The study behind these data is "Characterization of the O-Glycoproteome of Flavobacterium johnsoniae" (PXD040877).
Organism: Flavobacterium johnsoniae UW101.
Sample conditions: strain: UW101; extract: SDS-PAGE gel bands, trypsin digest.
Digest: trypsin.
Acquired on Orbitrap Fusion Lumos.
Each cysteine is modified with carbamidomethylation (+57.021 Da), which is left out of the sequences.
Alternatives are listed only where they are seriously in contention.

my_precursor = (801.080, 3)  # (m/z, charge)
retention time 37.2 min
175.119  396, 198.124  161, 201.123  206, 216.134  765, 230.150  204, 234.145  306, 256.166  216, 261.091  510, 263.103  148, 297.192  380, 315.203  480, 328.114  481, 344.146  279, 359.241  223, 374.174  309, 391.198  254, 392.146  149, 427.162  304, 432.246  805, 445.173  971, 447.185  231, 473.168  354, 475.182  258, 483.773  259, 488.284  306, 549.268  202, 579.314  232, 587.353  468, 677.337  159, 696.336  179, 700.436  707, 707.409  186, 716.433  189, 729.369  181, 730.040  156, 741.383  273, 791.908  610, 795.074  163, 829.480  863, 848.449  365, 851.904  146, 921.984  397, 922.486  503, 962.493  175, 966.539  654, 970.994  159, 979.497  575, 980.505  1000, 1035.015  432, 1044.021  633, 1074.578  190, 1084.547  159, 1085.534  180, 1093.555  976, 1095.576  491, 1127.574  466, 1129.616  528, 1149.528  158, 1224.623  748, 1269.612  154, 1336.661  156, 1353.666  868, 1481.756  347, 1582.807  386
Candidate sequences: {"SKVEDFLTKEEEHEIVEAIR": 0.99}
Formula: C105H169N27O37 | Matched intensity: 61% | Bonds covered: 17 of 19 | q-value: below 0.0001 | Source protein: TPM domain-containing protein (Fjoh_1890, A5FIP5) | Observed mass: 2400.218 Da | Residues whose order the peaks leave open: S1-K2, A18-I19
Peaks accounted for:
ion	m/z
y1+	175.119
y3+	359.241
y4+	488.284
y5+	587.353
y6+	700.436
y7+	829.480
y8+	966.539
y8++	483.773
y9+	1095.576
y10+	1224.623
y11+	1353.666
y11++	677.337
y12+	1481.756
y12++	741.383
y13+	1582.807
y13++	791.908
y14++	848.449
y15++	921.984
y16++	979.497
y17++	1044.021
y18++	1093.555
y18+++	729.369
b2+	216.134
b3+	315.203
y16-NH3++	970.994
y17-H2O++	1035.015
y18-H2O++	1084.547
b2-H2O+	198.124
b3-H2O+	297.192
prec-H2O+++	795.074
internal TK	230.150
internal DF	263.103
internal VED	344.146
internal EDF	392.146
y15++ M+1	922.486
Likely also present: MELVDGQIQIVTQK/2 at m/z 801.43, with b2+ 261.091, b3+ 374.174, y6+ 716.433, b10+ 1127.574, y10+ 1129.616